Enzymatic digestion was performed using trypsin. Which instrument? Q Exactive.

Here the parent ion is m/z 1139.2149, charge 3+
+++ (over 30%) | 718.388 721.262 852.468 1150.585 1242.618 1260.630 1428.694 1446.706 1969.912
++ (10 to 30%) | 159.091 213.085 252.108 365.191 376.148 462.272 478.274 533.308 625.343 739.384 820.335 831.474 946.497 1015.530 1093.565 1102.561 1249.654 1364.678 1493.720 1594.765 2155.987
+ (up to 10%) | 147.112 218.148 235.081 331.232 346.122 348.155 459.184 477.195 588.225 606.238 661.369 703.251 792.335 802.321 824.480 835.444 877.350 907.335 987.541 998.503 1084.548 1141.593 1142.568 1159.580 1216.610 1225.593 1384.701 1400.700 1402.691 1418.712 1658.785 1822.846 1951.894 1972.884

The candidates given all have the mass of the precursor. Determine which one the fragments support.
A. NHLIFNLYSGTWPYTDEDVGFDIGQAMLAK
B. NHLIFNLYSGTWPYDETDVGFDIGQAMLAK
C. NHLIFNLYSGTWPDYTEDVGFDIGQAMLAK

Choice C, NHLIFNLYSGTWPDYTEDVGFDIGQAMLAK.

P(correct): 99%
Labelled peaks: 147.112: y1; 159.091: imm W; 213.085: internal PD; 218.148: y2; 235.081: b2-NH3; 252.108: b2; 331.232: y3; 346.122: internal TED; 365.191: b3; 376.148: internal PDY; 462.272: y4; 477.195: internal PDYT; 478.274: b4; 533.308: y5; 606.238: internal PDYTE; 625.343: b5; 661.369: y6; 718.388: y7; 721.262: internal PDYTED; 739.384: b6; 831.474: y8; 835.444: b7-NH3; 852.468: b7; 946.497: y9; 987.541: a8; 998.503: b8-NH3; 1015.530: b8; 1084.548: b9-H2O; 1093.565: y10; 1102.561: b9; 1150.585: y11; 1159.580: b10; 1242.618: b11-H2O; 1249.654: y12; 1260.630: b11; 1364.678: y13; 1418.712: a12; 1428.694: b12-H2O; 1446.706: b12; 1493.720: y14; 1594.765: y15; 1658.785: b14; 1951.894: y18-H2O; 1969.912: y18; 2155.987: y19